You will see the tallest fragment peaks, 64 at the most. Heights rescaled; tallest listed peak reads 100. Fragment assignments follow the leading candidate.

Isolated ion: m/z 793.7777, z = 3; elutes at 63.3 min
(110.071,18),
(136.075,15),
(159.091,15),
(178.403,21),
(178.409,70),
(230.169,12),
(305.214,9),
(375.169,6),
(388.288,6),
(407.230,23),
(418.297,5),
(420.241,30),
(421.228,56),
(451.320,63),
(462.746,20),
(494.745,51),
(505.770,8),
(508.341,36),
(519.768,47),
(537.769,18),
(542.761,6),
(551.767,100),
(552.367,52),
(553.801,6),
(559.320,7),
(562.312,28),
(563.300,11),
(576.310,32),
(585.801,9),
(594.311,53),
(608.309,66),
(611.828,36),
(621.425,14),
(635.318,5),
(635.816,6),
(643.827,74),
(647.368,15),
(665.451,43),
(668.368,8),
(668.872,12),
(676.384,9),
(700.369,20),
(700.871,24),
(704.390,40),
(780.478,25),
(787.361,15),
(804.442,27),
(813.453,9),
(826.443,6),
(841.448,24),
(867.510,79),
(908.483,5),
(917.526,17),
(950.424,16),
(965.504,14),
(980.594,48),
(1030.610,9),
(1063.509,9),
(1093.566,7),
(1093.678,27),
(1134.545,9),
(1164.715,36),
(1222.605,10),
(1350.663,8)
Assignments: y1+ +K(tmtpro) 451.320; y2+ +T 552.367; y3+ +L 665.451; y4+ +D 780.478; y5+ +S 867.510; y6+ +L 980.594; y7+ +L 1093.678; y8+ +A 1164.715; b1+ +(tmtpro)-N(deam) 420.241; b4+ +GGL 647.368; b5+ +G 704.390; b6+ +H 841.448; b6++ 421.228; b7++ +M(ox) 494.745; b8++ +N 551.767; b9++ +I 608.309; b10++ +A 643.827; b11++ +L 700.369; b8-H2O++ 542.761; b10-NH3++ 635.318; a6+ 813.453; internal M(ox)NI 375.169; immonium H 110.071; whole tag 305.214; b10-NH3++ iso1 635.816; b11++ iso1 700.871
Assignment: (tmtpro)-N(deam)GGLGHM(ox)NIALLSDLTK(tmtpro)
Reliability: confident
Other possibilities: none found
PTMs: a TMTpro tag on the N-terminus, deamidation on N1, oxidation on M7 and a TMTpro tag on K17; Chemical formula: C91[13C]14H177N23[15N]4O32S; Calculated mass: 2378.3125 Da; Error: -0.5 ppm; Matched intensity: 58%; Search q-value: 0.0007; From protein: Thioredoxin-dependent peroxide reductase, mitochondrial (PRDX3, P30048); Location: 150-166; Species: Homo sapiens; Observed mass: 2378.311 Da; Stretches of unproven order: G2-L4

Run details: Origin (species): Homo sapiens. Protein cleavage by trypsin. Instrument: Orbitrap Fusion Lumos, HCD.